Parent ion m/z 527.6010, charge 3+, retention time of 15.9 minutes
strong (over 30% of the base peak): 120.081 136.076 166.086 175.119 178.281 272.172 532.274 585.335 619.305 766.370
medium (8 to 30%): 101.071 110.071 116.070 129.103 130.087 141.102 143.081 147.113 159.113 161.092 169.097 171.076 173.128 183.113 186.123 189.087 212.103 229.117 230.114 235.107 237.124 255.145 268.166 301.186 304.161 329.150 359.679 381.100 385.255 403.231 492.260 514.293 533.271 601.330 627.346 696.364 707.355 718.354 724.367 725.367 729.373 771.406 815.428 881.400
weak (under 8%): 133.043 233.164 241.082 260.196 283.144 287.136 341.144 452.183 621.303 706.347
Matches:
#1 STVK[Carbamidomethyl]QVDFSEVER (confidence 70%)
#2 something unlisted (confidence 30%)
Measured neutral mass: 1579.781 Da
Peak identities:
y1: 175.119
y2: 304.161
y3: 403.231
y4: 532.274
y5: 619.305
y6: 766.370
y7: 881.400
b2: 189.087
b5: 601.330
b7: 815.428
y2-NH3: 287.136
b2-H2O: 171.076
a2: 161.092
Q immonium: 101.071
F immonium: 120.081

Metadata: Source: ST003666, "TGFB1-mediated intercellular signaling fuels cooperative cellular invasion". The material is from Homo sapiens. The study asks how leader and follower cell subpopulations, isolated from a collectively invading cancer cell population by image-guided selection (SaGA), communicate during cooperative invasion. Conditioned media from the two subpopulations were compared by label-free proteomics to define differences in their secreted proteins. Experimental condition: material: conditioned medium; strain: follower subpopulation. The protease here was trypsin. Mass spectrometer: Thermo Orbitrap Fusion Lumos Tribrid. Fragmentation method: HCD.